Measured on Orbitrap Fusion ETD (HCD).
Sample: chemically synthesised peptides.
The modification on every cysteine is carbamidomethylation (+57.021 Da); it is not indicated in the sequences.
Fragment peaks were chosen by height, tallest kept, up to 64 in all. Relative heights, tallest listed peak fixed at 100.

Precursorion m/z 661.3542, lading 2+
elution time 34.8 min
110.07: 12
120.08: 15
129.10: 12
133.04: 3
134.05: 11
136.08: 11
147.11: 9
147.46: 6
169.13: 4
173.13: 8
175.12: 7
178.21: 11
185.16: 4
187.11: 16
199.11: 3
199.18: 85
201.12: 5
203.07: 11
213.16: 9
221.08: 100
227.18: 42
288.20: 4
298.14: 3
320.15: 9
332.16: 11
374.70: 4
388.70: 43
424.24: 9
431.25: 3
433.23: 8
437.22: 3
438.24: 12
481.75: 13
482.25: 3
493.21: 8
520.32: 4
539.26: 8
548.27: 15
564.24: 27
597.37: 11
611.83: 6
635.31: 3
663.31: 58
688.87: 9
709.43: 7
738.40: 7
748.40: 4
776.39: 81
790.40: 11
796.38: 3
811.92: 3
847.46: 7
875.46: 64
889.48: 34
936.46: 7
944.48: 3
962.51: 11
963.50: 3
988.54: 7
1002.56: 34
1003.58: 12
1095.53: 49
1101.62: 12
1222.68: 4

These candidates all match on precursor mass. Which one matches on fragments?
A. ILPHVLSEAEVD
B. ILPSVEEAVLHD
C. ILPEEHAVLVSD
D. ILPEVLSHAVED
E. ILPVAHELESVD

Select C (ILPEEHAVLVSD). Matched b and y ion counts: 5 for A, 4 for B, 11 for C, 5 for D and 6 for E.

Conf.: 0.99
Assignments: 110.07 imm(H); 134.05 y1; 185.16 internal-VL-CO; 187.11 internal-VS; 199.18 a2; 203.07 y2-H2O; 213.16 internal-VL; 221.08 y2; 227.18 b2; 320.15 y3; 433.23 y4; 437.22 internal-EHAV; 493.21 internal-PEEH; 539.26 y10-H2O²⁺; 548.27 y10²⁺; 564.24 internal-PEEHA; 663.31 internal-PEEHAV; 790.40 b7; 889.48 b8; 1002.56 b9; 1003.58 b9 13C; 1095.53 y10; 1101.62 b10